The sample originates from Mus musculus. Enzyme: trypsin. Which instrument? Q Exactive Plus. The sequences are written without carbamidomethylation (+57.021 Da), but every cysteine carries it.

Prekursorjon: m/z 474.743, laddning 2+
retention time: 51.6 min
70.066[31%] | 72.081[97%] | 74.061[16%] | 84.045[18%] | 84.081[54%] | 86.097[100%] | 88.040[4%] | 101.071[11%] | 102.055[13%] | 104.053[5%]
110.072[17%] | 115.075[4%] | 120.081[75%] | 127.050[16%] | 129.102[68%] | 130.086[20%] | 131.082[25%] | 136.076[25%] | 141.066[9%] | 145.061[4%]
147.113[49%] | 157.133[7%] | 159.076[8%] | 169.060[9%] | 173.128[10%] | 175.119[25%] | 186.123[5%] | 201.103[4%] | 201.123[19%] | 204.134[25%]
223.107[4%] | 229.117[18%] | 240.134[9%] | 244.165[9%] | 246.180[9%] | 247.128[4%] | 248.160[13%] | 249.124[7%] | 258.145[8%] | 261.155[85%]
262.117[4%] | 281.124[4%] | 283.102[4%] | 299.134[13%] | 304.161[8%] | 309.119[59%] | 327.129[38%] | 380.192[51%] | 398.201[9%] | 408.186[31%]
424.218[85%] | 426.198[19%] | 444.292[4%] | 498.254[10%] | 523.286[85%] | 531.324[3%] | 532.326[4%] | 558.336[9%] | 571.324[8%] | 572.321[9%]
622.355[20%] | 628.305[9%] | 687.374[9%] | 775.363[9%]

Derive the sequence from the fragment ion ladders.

The neutral mass of the precursor (m/z 474.743, 2+) is 947.471 Da.

y-ion series, C-terminus onward, starting at 19.018 (water plus a proton):
y1 147.113: +128.095 = K
y2 204.134: +57.021 = G
y3 261.155: +57.021 = G
y4 424.218: +163.063 = Y
y5 523.286: +99.068 = V
y6 622.355: +99.069 = V
Remainder from the last y ion to MH+: 326.12 = a gap consistent with Y + Y

The b ions, taken from the N-terminus, build up from a proton (1.007):
b? 169.060: +168.053 = residues left unassigned
b? 327.129: +158.069 = possibly A + S, or G + T
b? 426.198: +99.069 = V

Partial sequence: [gap 168.053][gap 158.069]VVYGGK.

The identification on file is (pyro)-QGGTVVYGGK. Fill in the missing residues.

(pyro)-QG weighs 168.053, for the gap of 168.053.
GT weighs 158.069, for the gap of 158.069.
The peptide's calculated mass is 947.471 Da.

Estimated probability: 0.99
Assigned peaks:
mz,ion
72.081,immonium V
261.155,y3
424.218,y4
523.286,y5
129.102,y1-H2O
309.119,b4-H2O
84.081,immonium K-NH3
147.113,y1
327.129,b4
408.186,b5-H2O
204.134,y2
131.082,int GT-CO
136.076,immonium Y
130.086,y1-NH3
622.355,y6
426.198,b5
201.123,int TV
84.045,a1
74.061,immonium T
299.134,a4
101.071,immonium Q
173.128,int TV-CO
398.201,a5
141.066,a2
169.060,b2
240.134,int GTV-H2O
159.076,int GT
258.145,int GTV
186.123,y2-H2O